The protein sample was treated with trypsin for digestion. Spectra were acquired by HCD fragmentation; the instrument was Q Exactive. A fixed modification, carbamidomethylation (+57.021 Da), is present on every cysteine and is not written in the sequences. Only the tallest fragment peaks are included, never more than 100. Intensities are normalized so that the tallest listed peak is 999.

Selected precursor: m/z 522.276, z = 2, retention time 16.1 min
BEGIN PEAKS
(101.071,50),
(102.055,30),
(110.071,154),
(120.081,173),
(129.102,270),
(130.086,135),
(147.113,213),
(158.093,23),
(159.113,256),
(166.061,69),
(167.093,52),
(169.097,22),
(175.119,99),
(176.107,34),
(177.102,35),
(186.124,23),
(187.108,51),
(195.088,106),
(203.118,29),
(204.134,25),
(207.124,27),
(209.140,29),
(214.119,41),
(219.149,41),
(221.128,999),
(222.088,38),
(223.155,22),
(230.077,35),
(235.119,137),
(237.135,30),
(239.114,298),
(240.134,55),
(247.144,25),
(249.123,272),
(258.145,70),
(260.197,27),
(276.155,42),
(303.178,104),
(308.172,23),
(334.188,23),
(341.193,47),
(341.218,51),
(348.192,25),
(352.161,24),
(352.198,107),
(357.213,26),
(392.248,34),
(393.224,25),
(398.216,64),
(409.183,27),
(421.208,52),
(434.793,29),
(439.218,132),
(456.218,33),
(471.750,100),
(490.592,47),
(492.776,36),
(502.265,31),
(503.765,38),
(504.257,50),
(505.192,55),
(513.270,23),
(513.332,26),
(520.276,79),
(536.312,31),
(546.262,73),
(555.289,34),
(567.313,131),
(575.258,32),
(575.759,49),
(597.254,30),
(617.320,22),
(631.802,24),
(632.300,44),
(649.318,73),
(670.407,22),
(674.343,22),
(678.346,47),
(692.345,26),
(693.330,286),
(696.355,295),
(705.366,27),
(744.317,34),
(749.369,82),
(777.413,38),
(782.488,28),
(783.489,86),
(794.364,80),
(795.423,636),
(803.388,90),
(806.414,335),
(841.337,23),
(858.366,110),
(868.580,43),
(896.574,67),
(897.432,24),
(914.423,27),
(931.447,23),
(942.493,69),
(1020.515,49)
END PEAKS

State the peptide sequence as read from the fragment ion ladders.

The precursor appears at m/z 522.276 with charge 2+; its neutral mass is 1042.537 Da.

y ions, from the C-terminus, starting at water plus a proton (19.018):
y1 147.113: +128.095 = K
y2 276.155: +129.042 = E
y3 439.218: +163.063 = Y
y4 567.313: +128.095 = K
y5 696.355: +129.042 = E
y6 795.423: +99.068 = V
y7 942.493: +147.070 = F
The whole peptide (MH+) lies 101.05 above the last y ion, matching T

b series, read from the N-terminus, beginning at a proton (1.007):
b2 249.123: +248.116 = a gap that may be F + T (this step gives no order)
b3 348.192: +99.069 = V
b 897.432: +549.240 = an unassigned stretch
Step from the last b ion to MH+ less water: 128.10 = K

The peptide that matches is TFVEKYEK, with a calculated mass of 1042.534 Da.

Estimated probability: 99%
Peak labels: a2+ 221.128 | y6+ 795.423 | y5+ 696.355 | b2+ 249.123 | y1-H2O+ 129.102 | y1+ 147.113 | F immonium 120.081 | y1-NH3+ 130.086 | y3+ 439.218 | y4+ 567.313 | y7++ 471.750 | int. VEKY 520.276 | y2-H2O+ 258.145 | y7+ 942.493 | y6++ 398.216 | y3-H2O+ 421.208 | y5-H2O+ 678.346 | y2+ 276.155 | int. FV-CO 219.149 | y6-H2O+ 777.413 | E immonium 102.055 | int. VEK 357.213 | b3+ 348.192 | int. FV 247.144 | b7+ 897.432 | prec-H2O++ 513.270